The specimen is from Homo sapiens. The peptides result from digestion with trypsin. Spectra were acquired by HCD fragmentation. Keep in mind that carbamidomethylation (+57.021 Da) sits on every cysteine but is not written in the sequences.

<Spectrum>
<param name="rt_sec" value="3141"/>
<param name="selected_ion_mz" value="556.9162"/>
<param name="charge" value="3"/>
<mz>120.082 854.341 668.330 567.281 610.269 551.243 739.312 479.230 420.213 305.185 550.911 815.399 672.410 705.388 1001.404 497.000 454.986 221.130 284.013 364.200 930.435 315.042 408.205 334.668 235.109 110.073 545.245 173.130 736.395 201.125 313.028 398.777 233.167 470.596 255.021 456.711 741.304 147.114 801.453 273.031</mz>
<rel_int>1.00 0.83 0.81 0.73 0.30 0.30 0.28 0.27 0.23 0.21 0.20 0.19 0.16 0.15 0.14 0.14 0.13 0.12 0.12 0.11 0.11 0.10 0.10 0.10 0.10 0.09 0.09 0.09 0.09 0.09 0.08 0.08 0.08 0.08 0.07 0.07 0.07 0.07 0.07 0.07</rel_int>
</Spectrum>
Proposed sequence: (ac)-ALHDMEDFTFDGTK
Confidence: 99%
Molecular formula: C73H105N17O26S; Error: +7.8 ppm; Protein match: Sulfotransferase 1C4 (SULT1C4, O75897); Protein positions: 2-15; Species: Homo sapiens; Residues whose order the peaks leave open: A1-H3, G12-T13
Peak annotations:
y1 147.11
y3 305.19
y4 420.21
y5 567.28
y6 668.33
y6(2+) 334.67
y7 815.40
y7(2+) 408.21
y8 930.44
b3 364.20
b4 479.23
b5 610.27
b6 739.31
b7 854.34
b8 1001.40
y8-H2O(2+) 456.71
precursor-H2O(3+) 550.91
precursor-NH3(3+) 551.24
Imm-H 110.07
Imm-F 120.08